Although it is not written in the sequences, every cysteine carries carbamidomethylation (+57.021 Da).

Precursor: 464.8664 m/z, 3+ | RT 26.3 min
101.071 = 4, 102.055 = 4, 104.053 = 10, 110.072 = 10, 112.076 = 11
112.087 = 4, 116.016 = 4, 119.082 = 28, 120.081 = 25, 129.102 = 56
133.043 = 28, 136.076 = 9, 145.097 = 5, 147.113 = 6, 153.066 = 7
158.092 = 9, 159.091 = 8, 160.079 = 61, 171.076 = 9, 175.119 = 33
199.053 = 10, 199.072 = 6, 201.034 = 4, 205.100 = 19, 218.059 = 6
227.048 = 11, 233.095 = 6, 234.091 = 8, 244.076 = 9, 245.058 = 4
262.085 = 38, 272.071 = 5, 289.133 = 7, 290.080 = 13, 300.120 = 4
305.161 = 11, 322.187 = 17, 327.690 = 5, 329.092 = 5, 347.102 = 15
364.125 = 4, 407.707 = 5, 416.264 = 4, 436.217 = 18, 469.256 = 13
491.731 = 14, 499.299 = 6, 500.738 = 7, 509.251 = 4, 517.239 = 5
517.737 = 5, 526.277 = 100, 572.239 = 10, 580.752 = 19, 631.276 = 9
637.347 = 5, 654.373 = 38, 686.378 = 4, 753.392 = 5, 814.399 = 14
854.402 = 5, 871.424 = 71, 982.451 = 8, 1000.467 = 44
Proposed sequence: MTCEGCKGFFR
Match confidence: 99%
Mods: only the fixed ones
Elemental formula: C58H89N17O17S3
Calculated mass: 1391.5784 Da
Precursor error: -0.8 ppm
Share of listed intensity explained: 70%
Order not fixed by the main ion series: none
Fragment ions:
102.055: E immonium
104.053: M immonium
112.087: R-NH3 immonium
120.081: F immonium
133.043: C(cam) immonium
158.092: y1-NH3
175.119: y1
205.100: a2
218.059: internal GC
233.095: b2
234.091: internal TC-CO
244.076: internal TC-H2O
262.085: internal TC
272.071: internal CE-H2O
289.133: internal CK
290.080: internal CE
305.161: y2-NH3
322.187: y2
327.690: y5(2+)
329.092: internal CEG-H2O
347.102: internal CEG
407.707: y6(2+)
436.217: y7(2+)
469.256: y3
491.731: y8-H2O(2+)
500.738: y8(2+)
509.251: y4-NH3
526.277: y4
572.239: y9-NH3(2+)
580.752: y9(2+)
631.276: y10(2+)
637.347: y5-NH3
654.373: y5
814.399: y6
854.402: y7-NH3
871.424: y7
982.451: y8-H2O
1000.467: y8

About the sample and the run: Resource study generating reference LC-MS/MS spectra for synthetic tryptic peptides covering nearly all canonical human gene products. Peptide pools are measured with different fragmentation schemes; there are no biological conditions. Which fragmentation method? HCD. Source: synthetic peptides.